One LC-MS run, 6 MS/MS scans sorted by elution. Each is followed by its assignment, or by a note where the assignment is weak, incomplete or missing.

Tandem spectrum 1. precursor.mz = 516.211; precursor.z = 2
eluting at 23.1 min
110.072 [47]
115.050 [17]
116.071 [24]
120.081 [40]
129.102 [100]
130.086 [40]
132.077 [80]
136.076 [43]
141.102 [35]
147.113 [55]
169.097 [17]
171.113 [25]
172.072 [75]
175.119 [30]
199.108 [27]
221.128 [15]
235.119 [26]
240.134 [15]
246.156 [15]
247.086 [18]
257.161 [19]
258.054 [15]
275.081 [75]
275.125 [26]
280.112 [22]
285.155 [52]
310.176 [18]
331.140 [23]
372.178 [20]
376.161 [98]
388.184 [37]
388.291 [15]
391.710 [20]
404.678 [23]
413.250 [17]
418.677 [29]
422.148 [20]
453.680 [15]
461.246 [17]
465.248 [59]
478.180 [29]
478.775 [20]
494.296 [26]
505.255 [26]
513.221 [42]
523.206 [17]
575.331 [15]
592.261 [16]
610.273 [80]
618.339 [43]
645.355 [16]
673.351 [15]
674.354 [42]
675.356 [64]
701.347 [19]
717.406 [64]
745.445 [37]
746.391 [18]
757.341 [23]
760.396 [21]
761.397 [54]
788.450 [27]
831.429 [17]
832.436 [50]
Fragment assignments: y3 376.161, y4 513.221, y5 610.273, y6 757.341, b2 275.081, b3 422.148, b2-NH3 258.054, a2 247.086, internal PHH 372.178, Imm-H 110.072, Imm-F 120.081, Imm-Y 136.076
Ranking: {"NC[Carbamidomethyl]FPHHGY": "strong, 95%"}
Intensity explained: 24%; Residues the ladder does not order: N1-C2, H6-Y8

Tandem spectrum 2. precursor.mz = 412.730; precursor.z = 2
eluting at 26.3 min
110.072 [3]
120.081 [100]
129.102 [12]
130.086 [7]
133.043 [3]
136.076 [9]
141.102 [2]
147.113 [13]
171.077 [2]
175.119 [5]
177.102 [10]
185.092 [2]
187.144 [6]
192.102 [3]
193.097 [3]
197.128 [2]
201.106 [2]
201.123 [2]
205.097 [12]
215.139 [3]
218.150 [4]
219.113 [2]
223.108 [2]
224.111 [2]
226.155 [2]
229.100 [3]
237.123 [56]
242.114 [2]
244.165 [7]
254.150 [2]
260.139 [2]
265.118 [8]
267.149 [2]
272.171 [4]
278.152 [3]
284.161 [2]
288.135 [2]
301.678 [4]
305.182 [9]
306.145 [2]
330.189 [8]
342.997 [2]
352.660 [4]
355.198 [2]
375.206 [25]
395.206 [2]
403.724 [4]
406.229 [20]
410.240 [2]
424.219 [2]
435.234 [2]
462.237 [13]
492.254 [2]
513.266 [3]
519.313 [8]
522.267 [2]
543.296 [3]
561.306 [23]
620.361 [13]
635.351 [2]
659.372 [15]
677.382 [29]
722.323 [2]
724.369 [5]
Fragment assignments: y1 147.113, y2 218.150, y3 305.182, y4 406.229, y5 519.313, y6 620.361, y7 677.382, b2 205.097, b3 306.145, y1-H2O 129.102, y1-NH3 130.086, y2-NH3 201.123, y6-H2O 2+ 301.678, y7-H2O 659.372, y7-H2O 2+ 330.189, b3-H2O 288.135, a2 177.102, a3 278.152, precursor-H2O 2+ 403.724, internal TI-CO 187.144, internal TI-H2O 197.128, internal TI 215.139, Imm-F 120.081
Ranking: {"FGTITSAK": "very strong, 99%"}
Intensity explained: 56%; Residues the ladder does not order: none

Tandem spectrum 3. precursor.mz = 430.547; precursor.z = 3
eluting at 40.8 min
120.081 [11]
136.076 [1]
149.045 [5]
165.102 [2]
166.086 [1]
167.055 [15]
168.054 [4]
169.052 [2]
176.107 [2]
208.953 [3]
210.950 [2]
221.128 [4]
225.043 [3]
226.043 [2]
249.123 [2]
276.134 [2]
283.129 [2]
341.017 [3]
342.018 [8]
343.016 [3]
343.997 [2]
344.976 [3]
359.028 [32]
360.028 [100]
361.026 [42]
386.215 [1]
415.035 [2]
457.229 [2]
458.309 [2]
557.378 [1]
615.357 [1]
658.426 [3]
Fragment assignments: y1 166.086, y7 2+ 457.229, b2 276.134, Imm-F 120.081
Ranking: {"FQTPAEK[GG]HAF": "very weak, 30%", "another sequence or form": "moderate, 70%"}

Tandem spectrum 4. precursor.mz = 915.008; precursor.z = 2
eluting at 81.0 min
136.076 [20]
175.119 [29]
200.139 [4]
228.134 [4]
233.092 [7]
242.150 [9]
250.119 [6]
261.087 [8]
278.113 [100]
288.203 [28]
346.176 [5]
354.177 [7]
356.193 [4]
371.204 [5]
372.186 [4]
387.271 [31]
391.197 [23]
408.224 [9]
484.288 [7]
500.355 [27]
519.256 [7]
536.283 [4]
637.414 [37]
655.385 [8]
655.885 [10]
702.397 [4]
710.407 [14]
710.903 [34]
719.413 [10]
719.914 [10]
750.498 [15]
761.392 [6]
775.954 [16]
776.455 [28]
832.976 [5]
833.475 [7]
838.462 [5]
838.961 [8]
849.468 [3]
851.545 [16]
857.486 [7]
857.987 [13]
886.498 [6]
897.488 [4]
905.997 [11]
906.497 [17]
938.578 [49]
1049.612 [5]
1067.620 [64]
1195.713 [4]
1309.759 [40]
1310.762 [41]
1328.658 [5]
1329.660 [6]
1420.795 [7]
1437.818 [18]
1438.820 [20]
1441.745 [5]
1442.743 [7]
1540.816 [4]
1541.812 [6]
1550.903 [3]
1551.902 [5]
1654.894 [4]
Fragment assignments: y1 175.119, y2 288.203, y3 387.271, y4 500.355, y5 637.414, y6 750.498, y7 851.545, y8 938.578, y9 1067.620, y10 1195.713, y12 1437.818, y12 2+ 719.413, y13 1550.903, y13 2+ 775.954, y14 2+ 857.486, b14 1654.894, y9-H2O 1049.612, y12-NH3 1420.795, y12-H2O 2+ 710.407, y12-NH3 2+ 710.903, b2-H2O 261.087, precursor-H2O 2+ 905.997, internal IN-CO 200.139, internal IN 228.134, internal INQ 356.193, internal NQK 371.204, internal YIN 391.197, internal INQK 484.288, internal YINQ 519.256, Imm-Y 136.076, y12 2+ isotope 719.914, y13 2+ isotope 776.455, y14 2+ isotope 857.987, precursor-H2O 2+ isotope 906.497, y12 isotope 1438.820, y13 isotope 1551.902
Ranking: {"DYINQKESTLHLVLR": "moderate, 70%", "another sequence or form": "very weak, 30%"}

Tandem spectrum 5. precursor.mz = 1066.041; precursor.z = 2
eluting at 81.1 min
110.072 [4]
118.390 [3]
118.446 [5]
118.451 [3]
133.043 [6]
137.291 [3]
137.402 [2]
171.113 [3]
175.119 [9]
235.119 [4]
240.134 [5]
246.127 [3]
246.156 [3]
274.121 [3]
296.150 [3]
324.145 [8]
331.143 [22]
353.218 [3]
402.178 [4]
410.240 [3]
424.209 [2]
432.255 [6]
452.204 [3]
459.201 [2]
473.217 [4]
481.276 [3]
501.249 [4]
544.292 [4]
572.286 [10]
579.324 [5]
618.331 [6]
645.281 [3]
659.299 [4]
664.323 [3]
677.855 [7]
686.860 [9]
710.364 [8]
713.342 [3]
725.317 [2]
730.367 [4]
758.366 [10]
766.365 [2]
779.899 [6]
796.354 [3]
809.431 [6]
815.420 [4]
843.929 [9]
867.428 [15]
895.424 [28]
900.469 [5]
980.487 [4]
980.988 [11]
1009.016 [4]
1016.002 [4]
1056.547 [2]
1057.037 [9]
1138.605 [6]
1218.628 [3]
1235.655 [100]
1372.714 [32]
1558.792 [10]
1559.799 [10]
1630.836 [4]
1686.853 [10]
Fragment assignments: y1 175.119, y2 246.156, y4 432.255, y5 579.324, y6 710.364, y7 809.431, y9 1138.605, y10 1235.655, y10 2+ 618.331, y11 1372.714, y11 2+ 686.860, y12 1558.792, y12 2+ 779.899, y13 2+ 815.420, y14 1686.853, y14 2+ 843.929, y15 2+ 900.469, y16 2+ 980.487, y17 2+ 1016.002, b2 171.113, b3 331.143, b5 501.249, b6 572.286, b7 758.366, b8 895.424, y10-NH3 1218.628, y11-H2O 2+ 677.855, a6 544.292, a7 730.367, a8 867.428, internal HP 235.119, internal C[Carbamidomethyl]I-CO 246.127, internal C[Carbamidomethyl]I 274.121, internal WH-CO 296.150, internal WH 324.145, internal AC[Carbamidomethyl]IG 402.178, internal GAWH 452.204, Imm-H 110.072, Imm-C(cam) 133.043, y16 2+ isotope 980.988, y12 isotope 1559.799
Ranking: {"VAC[Carbamidomethyl]IGAWHPSK[GG]VMFSVAR as its M+1 isotope": "very strong, 99%"}
Intensity explained: 84%; Residues the ladder does not order: S10-K11, S15-V16

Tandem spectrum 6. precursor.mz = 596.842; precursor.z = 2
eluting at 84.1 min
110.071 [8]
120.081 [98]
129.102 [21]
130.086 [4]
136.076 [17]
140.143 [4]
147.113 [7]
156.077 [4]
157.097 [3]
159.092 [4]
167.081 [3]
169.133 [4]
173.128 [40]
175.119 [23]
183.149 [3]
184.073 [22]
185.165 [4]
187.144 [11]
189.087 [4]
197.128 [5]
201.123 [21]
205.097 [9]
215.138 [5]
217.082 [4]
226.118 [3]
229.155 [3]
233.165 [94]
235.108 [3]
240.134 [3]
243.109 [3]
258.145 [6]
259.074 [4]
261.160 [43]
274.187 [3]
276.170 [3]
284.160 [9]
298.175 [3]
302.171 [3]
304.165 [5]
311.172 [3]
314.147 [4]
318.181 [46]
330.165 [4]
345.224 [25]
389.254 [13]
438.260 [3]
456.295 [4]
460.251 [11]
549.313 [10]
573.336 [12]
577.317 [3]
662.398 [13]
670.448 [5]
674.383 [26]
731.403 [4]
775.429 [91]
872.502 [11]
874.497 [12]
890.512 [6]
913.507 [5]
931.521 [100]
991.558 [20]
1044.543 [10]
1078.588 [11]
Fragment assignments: y1 175.119, y2 274.187, y3 345.224, y4 460.251, y5 573.336, y6 674.383, y7 775.429, y8 874.497, y9 931.521, y10 1078.588, b2 261.160, b3 318.181, y9-H2O 913.507, a2 233.165, internal GV-CO 129.102, internal GV 157.097, internal VT-CO 173.128, internal TL-CO 187.144, internal TL-H2O 197.128, internal VT 201.123, internal FG 205.097, internal TL 215.138, internal GVT-H2O 240.134, internal GVT 258.145, internal VTT-H2O 284.160, internal VTT 302.171, internal FGV 304.165, internal TLD 330.165, Imm-F 120.081
Ranking: {"LFGVTTLDAVR as its M+1 isotope": "very strong, 99%"}
Intensity explained: 77%; Residues the ladder does not order: none

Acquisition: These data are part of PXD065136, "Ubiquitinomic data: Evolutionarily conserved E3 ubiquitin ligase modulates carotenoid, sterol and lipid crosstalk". The specimen is from Phaffia rhodozyma. Conditions of this sample: strain: CBS 6938; genotype: wild type; material: cells; time: 12 h culture; extract: K-ε-GG ubiquitin remnant peptide enrichment. The digest was prepared with trypsin. Spectra were recorded on Q Exactive HF-X using HCD fragmentation.